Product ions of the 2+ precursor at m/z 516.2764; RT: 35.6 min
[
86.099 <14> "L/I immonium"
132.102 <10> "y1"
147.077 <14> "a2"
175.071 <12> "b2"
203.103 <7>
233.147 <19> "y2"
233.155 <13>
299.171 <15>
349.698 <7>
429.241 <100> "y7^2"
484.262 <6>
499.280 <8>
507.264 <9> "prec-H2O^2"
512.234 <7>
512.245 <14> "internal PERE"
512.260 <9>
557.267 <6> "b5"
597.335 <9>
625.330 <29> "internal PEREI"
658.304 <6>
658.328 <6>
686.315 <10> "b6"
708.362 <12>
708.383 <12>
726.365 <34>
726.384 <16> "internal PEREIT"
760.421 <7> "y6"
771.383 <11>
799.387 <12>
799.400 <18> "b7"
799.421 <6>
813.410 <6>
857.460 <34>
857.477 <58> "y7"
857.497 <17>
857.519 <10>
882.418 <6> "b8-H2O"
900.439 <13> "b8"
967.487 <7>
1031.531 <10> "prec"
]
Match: SSPEREITL
Est. probability: 99%
Runners-up: none found
Modifications: none | Elemental formula: C43H74N12O17 | Backbone bonds with an ion: 6 of 8 | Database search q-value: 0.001 | Source protein: Tyrosine-protein phosphatase non-receptor type 13 (PTPN13, Q12923) | Residues: 1085-1093 | Order not fixed by the main ion series: E4-R5

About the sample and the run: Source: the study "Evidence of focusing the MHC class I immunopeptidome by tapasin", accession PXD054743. The specimen is from Homo sapiens. Recorded for this sample: strain: LCL 721.220; material: B-lymphoblast cell line; genotype: HLA-B*44:05 with tapasin; extract: MHC class I immunoaffinity purified peptides, acid eluted; fraction: 4. Protease treatment was omitted before the peptides were measured. Measurements were performed with TripleTOF 5600 as the instrument.